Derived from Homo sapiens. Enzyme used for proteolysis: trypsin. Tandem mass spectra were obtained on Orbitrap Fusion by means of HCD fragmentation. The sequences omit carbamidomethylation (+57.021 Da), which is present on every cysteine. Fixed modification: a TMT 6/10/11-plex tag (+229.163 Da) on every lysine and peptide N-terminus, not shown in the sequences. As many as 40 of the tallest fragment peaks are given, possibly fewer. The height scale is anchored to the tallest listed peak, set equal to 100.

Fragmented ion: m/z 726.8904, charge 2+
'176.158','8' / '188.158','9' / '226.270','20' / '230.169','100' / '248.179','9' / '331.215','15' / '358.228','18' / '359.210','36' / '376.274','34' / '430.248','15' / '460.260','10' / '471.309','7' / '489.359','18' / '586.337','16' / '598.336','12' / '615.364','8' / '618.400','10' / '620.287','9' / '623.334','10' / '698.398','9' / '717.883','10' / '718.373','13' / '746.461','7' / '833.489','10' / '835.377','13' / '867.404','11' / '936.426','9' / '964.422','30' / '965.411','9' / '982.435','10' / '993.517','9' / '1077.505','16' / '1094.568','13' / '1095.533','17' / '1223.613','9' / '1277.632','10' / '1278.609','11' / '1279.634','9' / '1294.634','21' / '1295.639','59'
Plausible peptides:
- ETCSQELK: 99%
Modified residues: only the fixed ones | Formula: C55[13C]8H107N13[15N]2O21S | Precursor mass error: -2.3 ppm | Intensity explained: 54% | Cleavages seen: 7 of 7 | Protein: Germinal-center associated nuclear protein (MCM3AP, O60318) | Location: 1187-1194 | Organism: Homo sapiens | Measured neutral mass: 1451.766 Da | Residues the ladder does not order: none
What each peak is: 230.169 whole tag | 359.210 b1 | 376.274 y1 | 964.422 b6 | 489.359 y2 | 1077.505 b7 | 331.215 a1 | 835.377 b5 | 1094.568 y7 | 718.373 prec-17^2+ | 460.260 b2 | 717.883 prec-18^2+ | 833.489 y5 | 618.400 y3 | 993.517 y6 | 620.287 b3 | 936.426 a6 | 746.461 y4